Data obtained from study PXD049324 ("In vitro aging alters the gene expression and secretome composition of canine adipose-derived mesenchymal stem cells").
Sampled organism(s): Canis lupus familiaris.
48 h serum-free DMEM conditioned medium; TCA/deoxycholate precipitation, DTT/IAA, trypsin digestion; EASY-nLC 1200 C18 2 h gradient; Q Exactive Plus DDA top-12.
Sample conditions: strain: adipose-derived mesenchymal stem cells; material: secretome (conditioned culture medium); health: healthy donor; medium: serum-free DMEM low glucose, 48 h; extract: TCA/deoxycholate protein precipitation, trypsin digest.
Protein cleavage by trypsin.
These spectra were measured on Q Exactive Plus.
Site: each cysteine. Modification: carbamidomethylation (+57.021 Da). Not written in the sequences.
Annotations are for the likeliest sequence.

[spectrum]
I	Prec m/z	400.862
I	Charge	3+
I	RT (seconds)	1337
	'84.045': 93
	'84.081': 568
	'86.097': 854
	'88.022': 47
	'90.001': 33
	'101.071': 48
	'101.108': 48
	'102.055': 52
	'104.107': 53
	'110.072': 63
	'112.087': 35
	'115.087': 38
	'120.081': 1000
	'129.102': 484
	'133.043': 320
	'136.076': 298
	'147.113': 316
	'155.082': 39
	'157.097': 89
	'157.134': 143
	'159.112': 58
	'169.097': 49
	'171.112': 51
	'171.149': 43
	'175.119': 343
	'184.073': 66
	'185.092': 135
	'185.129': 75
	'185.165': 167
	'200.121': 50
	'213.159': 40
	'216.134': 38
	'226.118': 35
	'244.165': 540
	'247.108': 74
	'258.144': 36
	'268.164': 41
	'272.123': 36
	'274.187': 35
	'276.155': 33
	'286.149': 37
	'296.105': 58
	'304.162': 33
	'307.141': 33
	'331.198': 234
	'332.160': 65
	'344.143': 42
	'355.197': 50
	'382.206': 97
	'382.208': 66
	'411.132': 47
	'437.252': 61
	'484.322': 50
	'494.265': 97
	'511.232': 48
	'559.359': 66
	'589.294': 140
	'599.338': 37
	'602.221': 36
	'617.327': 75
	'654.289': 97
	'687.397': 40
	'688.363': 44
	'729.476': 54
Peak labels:
- imm(K-NH3), 84.081
- a1, 101.108
- imm(F), 120.081
- y1-H2O, 129.102
- imm(C(cam)), 133.043
- imm(Y), 136.076
- y1, 147.113
- b3++, 157.097
- b2, 216.134
- y2, 244.165
- int SPS, 272.123
- y3, 331.198
- int PSF, 332.160
- b4-H2O, 382.208
- int CYS, 411.132
- y4, 494.265
- y5, 654.289
Potential peptides:
#1 KSPSFCYSPK 99%
Modifications: only the fixed ones
Molecular formula: C54H81N13O16S
Calculated monoisotopic mass: 1199.5645 Da
Backbone bonds with an ion: 7 of 9
Observed mass: 1199.564 Da